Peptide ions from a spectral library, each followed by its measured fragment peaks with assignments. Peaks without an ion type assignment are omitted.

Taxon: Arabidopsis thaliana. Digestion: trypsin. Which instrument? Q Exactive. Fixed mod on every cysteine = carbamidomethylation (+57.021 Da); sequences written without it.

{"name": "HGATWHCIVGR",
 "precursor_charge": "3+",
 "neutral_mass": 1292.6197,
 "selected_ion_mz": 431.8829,
 "m_z": [158.094,159.092,175.120,195.090,232.142,331.210,349.163,371.196,444.295,525.261,553.257,604.327,741.386],
 "rel": [9,30,42,26,14,28,17,17,41,16,16,100,33],
 "annotation": ["y(1)-NH3","immonium W","y(1)","b(2)","y(2)","y(3)","b(4)-H2O","y(6)^2","y(4)","a(5)","b(5)","y(5)","y(6)"]}
Confidence: high, 99%

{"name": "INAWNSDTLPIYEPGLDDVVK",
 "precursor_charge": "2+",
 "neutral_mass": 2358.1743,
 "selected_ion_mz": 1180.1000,
 "m_z": [147.114,159.092,228.135,258.125,299.173,301.131,372.168,383.194,457.258,460.279,485.252,498.222,503.255,575.309,582.269,597.292,599.298,824.463,842.467,884.396,902.408,953.495,971.508,998.470,1015.492,1134.575,1344.713,1457.797,1558.844,1760.912,1874.957],
 "rel": [5,12,23,6,33,5,11,9,8,9,8,12,9,8,5,8,8,5,100,7,7,10,15,7,5,17,83,8,6,5,5],
 "annotation": ["y(1)","immonium W","b(2)","internal AW","b(3)","internal WN","internal NAW","internal PGLD","a(4)","y(4)","b(4)","internal PGLDD","internal PIYE","y(5)","b(5)-NH3","internal PGLDDV","b(5)","y(8)-H2O","y(8)","b(8)-H2O","b(8)","y(9)-H2O","y(9)","b(9)-NH3","b(9)","y(10)","y(12)","y(13)","y(14)","y(16)","y(17)"]}
Confidence: high, 99%